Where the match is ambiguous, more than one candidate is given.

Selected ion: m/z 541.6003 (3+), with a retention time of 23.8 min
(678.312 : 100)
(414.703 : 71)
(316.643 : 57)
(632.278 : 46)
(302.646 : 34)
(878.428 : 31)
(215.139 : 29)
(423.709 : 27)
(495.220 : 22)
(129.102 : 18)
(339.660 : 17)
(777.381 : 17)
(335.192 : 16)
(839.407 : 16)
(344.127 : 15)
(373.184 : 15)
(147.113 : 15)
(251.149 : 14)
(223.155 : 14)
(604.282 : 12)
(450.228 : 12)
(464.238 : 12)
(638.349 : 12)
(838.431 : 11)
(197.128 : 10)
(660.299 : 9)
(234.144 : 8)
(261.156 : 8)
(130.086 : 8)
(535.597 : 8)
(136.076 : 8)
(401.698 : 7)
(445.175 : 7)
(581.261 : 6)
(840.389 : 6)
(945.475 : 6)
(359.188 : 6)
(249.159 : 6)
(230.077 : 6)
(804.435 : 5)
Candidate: HIEDHLTVPMDTSK (confidence 99%)
Mods: none | Formula: C69H111N19O24S | Bonds covered: 10 of 13 | Species: Nezara viridula | Observed mass: 1621.779 Da | Residues the ladder does not order: H1-I2, E3-D4, M10-D11
Annotated peaks:
  129.10 y1-H2O
  130.09 y1-NH3
  147.11 y1
  197.13 int VP
  215.14 int LT
  223.16 a2
  234.14 y2
  251.15 b2
  316.64 b5²⁺
  335.19 y3
  339.66 y6²⁺
  344.13 int PMD
  373.18 b6²⁺
  414.70 b7-H2O²⁺
  423.71 b7²⁺
  445.18 int PMDT
  464.24 b8-H2O²⁺
  495.22 b4
  535.60 precursor-H2O³⁺
  581.26 y5
  604.28 a5
  632.28 b5
  660.30 y6-H2O
  678.31 y6
  777.38 y7
  878.43 y8
  945.48 b8

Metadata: The sample material stems from Nezara viridula. Recorded for this sample: material: salivary glands; sex and stage: mature female; extract: soluble protein extract, trypsin digest. The enzyme used for digestion was trypsin. Data were collected on Q Exactive Plus.